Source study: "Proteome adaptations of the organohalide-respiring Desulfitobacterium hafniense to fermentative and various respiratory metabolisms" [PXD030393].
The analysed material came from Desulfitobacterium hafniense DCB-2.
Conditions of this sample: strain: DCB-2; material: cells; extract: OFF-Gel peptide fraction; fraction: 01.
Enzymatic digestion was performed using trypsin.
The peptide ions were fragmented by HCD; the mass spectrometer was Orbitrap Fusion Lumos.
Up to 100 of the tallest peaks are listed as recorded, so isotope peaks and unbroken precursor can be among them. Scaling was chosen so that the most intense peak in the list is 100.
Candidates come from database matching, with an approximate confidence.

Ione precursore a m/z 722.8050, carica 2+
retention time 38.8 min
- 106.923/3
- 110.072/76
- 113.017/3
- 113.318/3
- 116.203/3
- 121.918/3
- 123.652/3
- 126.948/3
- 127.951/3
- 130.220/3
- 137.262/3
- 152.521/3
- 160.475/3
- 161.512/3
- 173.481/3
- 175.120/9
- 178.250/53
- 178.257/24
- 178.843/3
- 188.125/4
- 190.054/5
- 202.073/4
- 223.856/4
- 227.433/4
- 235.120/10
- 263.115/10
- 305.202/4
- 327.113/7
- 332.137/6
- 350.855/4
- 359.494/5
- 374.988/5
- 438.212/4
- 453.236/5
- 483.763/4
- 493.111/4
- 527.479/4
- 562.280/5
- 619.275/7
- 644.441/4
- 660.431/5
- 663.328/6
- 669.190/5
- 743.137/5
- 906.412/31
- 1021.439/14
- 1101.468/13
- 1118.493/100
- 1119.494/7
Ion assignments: 175.120 y_1, 562.280 y_4, 663.328 y_5, 906.412 y_7, 1021.439 y_8, 1118.493 y_9, 190.054 b_1, 327.113 b_2, 1101.468 y_9-NH3, 619.275 y_10-H2O++, 263.115 b_2-CH4SO, 235.120 HP internal, 110.072 imm H, 1119.494 y_9 isotope
Shortlist:
  [Acetyl]-M[Oxidation]HPDNETC[Carbamidomethyl]VQR 99%
Modifications: acetylation on the N-terminus, oxidation on M1 and carbamidomethylation on C8 | Formula: C56H89N19O22S2 | Calculated monoisotopic mass: 1443.5871 Da | Error: +5.8 ppm | Share of listed intensity explained: 60% | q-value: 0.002 | Protein match: Uncharacterized protein (Dhaf_4669, B8FXR5) | Neutral mass: 1443.595 Da